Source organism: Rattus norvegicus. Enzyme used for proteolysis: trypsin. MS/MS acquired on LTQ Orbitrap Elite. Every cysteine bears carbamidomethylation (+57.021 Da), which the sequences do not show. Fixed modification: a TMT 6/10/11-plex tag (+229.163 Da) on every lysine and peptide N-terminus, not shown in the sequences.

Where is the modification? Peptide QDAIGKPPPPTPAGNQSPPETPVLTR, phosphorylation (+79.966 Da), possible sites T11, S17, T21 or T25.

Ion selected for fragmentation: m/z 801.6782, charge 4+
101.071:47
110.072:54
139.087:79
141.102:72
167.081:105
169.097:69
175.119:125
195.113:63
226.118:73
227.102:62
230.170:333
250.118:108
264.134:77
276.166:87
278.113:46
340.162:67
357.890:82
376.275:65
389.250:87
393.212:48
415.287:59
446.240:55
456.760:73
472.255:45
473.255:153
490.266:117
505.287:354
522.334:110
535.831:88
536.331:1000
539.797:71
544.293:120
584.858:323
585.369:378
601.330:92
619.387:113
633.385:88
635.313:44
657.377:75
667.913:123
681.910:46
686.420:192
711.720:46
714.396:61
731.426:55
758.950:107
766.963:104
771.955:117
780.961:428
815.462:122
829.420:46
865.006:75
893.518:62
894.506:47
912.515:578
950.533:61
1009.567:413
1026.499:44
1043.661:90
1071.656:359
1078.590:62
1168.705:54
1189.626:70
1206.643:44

It is on S17, making the peptide QDAIGKPPPPTPAGNQS(ph)PPETPVLTR. ion(s): y9(2+) at 505.287, y8 at 912.515 and y9 at 1009.567 | fits: S17 | does not fit: T21. Agreement with b11(2+) at 780.961, b13(2+) at 865.006 and b14(2+) at 893.518 is found for S17 but not for T11. Ion(s) y5 at 585.369, y8 at 912.515 and y9 at 1009.567: match for S17, no match for T25.

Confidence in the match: 99%
Fragment matches: 101.07 -> immonium Q, 141.10 -> PA-CO internal, 169.10 -> PA internal, 175.12 -> y1, 195.11 -> PP internal, 226.12 -> PAG internal, 227.10 -> PE internal, 230.17 -> tag ion, 276.17 -> y2, 340.16 -> PAGN internal, 389.25 -> y3, 393.21 -> PPPT internal, 415.29 -> GK internal, 456.76 -> y8(2+), 473.26 -> b2, 490.27 -> PPPPT internal, 505.29 -> y9(2+), 536.33 -> b6(2+), 539.80 -> y10-H3PO4(2+), 544.29 -> b3, 584.86 -> b7(2+), 585.37 -> y5, 633.39 -> b8(2+), 657.38 -> b4, 681.91 -> b9(2+), 686.42 -> y6, 714.40 -> b5, 771.96 -> b11-H2O(2+), 780.96 -> b11(2+), 815.46 -> y7, 865.01 -> b13(2+), 893.52 -> b14(2+), 894.51 -> y8-H2O, 912.52 -> y8, 950.53 -> b15(2+), 1009.57 -> y9, 1043.66 -> a6, 1071.66 -> b6, 1078.59 -> y10-H3PO4, 1168.71 -> b7, 1206.64 -> y11-H3PO4